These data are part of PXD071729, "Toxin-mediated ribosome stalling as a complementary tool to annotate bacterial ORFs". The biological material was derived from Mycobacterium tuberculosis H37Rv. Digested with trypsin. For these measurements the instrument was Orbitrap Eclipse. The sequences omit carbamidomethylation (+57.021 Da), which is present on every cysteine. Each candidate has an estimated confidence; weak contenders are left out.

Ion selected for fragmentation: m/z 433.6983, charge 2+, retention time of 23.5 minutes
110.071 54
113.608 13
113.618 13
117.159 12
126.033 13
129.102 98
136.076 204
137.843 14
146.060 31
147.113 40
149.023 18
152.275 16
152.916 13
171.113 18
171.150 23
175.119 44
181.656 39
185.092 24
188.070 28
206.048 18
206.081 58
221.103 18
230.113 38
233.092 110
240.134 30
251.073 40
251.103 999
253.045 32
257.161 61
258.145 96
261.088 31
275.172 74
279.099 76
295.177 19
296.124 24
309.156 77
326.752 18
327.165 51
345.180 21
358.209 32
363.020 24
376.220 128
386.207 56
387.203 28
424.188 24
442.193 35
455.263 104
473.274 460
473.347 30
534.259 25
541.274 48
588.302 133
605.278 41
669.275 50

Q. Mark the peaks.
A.
- y1, 147.11
- y2, 275.17
- y3, 376.22
- y4, 473.27
- y5, 588.30
- b2, 279.10
- y1-H2O, 129.10
- y2-H2O, 257.16
- y2-NH3, 258.15
- y3-H2O, 358.21
- y4-H2O, 455.26
- b2-H2O, 261.09
- a2, 251.10
- int(TQ), 230.11
- int(PTQ-H2O), 309.16
- int(PTQ), 327.17
- int(DPTQ), 442.19
- Imm-Y, 136.08

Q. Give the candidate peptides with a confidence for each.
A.
  DYDPTQK [confident]